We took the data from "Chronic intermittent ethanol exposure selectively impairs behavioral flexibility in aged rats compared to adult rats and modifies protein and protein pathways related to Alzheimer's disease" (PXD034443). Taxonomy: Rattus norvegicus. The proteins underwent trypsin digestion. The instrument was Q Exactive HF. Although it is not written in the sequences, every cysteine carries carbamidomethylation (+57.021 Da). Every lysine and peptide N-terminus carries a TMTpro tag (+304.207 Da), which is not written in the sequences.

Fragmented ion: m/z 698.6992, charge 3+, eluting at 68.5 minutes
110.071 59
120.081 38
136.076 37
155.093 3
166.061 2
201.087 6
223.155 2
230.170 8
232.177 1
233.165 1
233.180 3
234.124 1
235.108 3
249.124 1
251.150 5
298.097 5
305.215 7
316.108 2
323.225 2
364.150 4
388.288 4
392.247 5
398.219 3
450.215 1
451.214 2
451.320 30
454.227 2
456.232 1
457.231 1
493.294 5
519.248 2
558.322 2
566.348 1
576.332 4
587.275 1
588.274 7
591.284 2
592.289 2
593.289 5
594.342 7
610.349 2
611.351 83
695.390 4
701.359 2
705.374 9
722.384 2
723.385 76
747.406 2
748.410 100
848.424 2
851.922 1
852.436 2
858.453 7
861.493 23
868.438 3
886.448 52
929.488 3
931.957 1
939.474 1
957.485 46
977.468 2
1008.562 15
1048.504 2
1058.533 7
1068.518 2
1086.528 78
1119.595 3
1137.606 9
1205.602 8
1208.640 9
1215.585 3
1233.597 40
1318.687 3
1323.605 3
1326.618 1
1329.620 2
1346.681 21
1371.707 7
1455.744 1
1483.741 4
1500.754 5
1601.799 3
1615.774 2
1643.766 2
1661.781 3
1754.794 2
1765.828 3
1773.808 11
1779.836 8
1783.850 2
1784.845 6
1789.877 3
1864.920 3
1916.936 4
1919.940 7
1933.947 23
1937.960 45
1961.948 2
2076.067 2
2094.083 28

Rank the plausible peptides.
STTEYAEFLHCK
Confidence: 99%

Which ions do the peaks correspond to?
- 110.071: imm. H
- 120.081: imm. F
- 136.076: imm. Y
- 201.087: internal AE
- 223.155: internal LH-CO
- 235.108: internal YA
- 251.150: internal LH
- 298.097: internal HC
- 305.215: whole tag
- 364.150: internal EYA
- 392.247: b1
- 398.219: internal FLH
- 451.320: y1
- 493.294: b2
- 566.348: a3
- 576.332: b3-H2O
- 594.342: b3
- 611.351: y2
- 695.390: a4
- 705.374: b4-H2O
- 723.385: b4
- 748.410: y3
- 851.922: y11 2+
- 858.453: a5
- 861.493: y4
- 868.438: b5-H2O
- 886.448: b5
- 929.488: a6
- 939.474: b6-H2O
- 957.485: b6
- 1008.562: y5
- 1058.533: a7
- 1068.518: b7-H2O
- 1086.528: b7
- 1119.595: y6-H2O
- 1137.606: y6
- 1205.602: a8
- 1208.640: y7
- 1215.585: b8-H2O
- 1233.597: b8
- 1318.687: a9
- 1346.681: b9
- 1371.707: y8
- 1455.744: a10
- 1483.741: b10
- 1500.754: y9
- 1601.799: y10
- 1615.774: a11
- 1643.766: b11
- 2094.083: precursor